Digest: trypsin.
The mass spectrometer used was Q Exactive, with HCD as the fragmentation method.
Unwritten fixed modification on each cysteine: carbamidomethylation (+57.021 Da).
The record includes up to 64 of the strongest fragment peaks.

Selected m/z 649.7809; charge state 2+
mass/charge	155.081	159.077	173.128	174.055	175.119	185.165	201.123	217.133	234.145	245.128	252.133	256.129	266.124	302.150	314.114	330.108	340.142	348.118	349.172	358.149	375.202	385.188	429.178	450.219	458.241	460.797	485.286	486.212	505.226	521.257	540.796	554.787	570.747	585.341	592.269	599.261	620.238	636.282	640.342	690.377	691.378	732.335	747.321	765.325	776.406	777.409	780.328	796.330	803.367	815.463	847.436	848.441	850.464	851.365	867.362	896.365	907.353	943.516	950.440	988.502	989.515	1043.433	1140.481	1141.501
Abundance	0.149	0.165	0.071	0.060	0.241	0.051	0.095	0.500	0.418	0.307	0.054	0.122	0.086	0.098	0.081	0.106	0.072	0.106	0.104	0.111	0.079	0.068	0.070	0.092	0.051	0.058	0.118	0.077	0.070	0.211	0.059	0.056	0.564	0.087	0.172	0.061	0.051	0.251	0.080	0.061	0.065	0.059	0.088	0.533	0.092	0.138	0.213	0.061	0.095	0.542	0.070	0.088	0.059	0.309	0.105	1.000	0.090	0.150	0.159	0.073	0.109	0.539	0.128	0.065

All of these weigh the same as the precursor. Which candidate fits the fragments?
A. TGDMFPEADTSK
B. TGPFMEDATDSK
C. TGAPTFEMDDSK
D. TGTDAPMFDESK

Candidate B, TGPFMEDATDSK. Matched b and y ions stand at 7 for A, 13 for B, 6 for C and 5 for D.

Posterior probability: 99%
Peaks accounted for:
ion	m/z
int. GP	155.081
b2	159.077
int. PF-28	217.133
y2	234.145
int. PF	245.128
b3	256.129
int. GPF	302.150
y3	349.172
b4-18	385.188
y4	450.219
y5	521.257
y10^2	570.747
y11^2	599.261
int. PFMED	620.238
y6	636.282
y7-18	747.321
y7	765.325
y8	896.365
y9	1043.433
y10	1140.481